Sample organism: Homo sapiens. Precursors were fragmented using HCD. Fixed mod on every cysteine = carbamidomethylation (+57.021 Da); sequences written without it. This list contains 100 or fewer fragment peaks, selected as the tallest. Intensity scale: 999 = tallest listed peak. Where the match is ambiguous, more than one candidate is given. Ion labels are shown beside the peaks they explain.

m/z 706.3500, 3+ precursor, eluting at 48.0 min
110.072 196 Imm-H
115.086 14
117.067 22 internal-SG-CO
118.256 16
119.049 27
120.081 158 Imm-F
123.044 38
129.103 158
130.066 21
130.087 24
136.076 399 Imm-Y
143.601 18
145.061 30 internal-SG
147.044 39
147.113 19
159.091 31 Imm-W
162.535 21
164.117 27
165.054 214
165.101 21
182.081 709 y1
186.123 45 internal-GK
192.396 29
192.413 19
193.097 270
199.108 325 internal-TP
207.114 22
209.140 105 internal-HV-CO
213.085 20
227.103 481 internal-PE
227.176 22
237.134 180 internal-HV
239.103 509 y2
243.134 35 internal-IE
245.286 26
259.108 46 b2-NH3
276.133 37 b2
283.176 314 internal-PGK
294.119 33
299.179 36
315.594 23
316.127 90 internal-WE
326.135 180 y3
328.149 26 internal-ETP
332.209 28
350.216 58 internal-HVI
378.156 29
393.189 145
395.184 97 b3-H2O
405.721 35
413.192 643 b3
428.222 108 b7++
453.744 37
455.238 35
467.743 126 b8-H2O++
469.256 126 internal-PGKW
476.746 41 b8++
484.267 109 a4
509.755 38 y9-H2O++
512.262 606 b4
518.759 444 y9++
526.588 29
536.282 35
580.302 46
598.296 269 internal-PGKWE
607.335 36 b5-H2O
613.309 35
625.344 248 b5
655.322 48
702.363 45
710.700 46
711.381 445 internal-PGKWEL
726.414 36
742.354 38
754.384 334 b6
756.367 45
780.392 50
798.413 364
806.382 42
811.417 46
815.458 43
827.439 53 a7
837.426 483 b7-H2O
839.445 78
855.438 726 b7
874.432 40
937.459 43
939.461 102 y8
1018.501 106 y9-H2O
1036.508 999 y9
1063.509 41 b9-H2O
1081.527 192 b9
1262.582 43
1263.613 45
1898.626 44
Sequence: FQHVIETPEPGKWELSGY
Reliability: 99%
Other possibilities: none
Calculated mass: 2116.0266 Da; Bonds covered: 12 of 17; From protein: Glucokinase regulatory protein (GCKR, Q14397); Location: 7-24; Observed mass: 2116.028 Da; Residues the ladder does not order: F1-Q2, G11-L15